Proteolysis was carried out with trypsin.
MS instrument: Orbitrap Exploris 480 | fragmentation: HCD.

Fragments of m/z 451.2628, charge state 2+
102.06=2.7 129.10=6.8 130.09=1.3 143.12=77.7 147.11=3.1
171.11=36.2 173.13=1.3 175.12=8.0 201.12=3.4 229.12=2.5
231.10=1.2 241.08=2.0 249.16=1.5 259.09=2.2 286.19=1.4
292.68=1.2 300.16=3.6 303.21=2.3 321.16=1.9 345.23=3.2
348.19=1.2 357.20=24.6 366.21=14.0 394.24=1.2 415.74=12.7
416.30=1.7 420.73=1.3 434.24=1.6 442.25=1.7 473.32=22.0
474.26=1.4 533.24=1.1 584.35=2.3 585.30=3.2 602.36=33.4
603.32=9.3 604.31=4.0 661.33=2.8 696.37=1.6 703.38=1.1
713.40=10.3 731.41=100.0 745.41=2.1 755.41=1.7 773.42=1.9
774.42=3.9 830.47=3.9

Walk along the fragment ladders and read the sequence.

Precursor at m/z 451.2628 and 2+, hence neutral mass 900.511 Da.

y ladder, read from the C-terminal end, beginning with water plus a proton (19.018):
y1 147.11: +128.09 = K
y2 303.21: +156.10 = R
y3 416.30: +113.09 = L/I
y4 473.32: +57.02 = G
y5 602.36: +129.04 = E
y6 731.41: +129.05 = E
y7 830.47: +99.06 = V
Step from the last y ion to MH+: 71.05 = A

b-ion ladder, read starting at the N-terminus, from a single proton (1.007):
b2 171.11: +170.10 = possibly A + V, or G + L/I
b3 300.16: +129.05 = E
b(n) 755.41: +455.25 = an open gap
Spacing between the final b ion and MH+ minus water: 128.10 = K

Match = AVEEGLRK, mass (calc.) = 900.503 Da. These steps cannot tell L from I.

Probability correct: 99%
Ion assignments: immonium E = 102.06, y1-H2O = 129.10, y1-NH3 = 130.09, a2 = 143.12, y1 = 147.11, b2 = 171.11, internal VE-CO = 201.12, internal VE = 229.12, internal EE-CO = 231.10, internal EE-H2O = 241.08, internal EE = 259.09, y2-NH3 = 286.19, y5-H2O 2+ = 292.68, b3 = 300.16, y2 = 303.21, y6-H2O 2+ = 357.20, y6 2+ = 366.21, y7 2+ = 415.74, y3 = 416.30, y4 = 473.32, y5-H2O = 584.35, y5 = 602.36, y6-H2O = 713.40, y6 = 731.41, b7 = 755.41, y7 = 830.47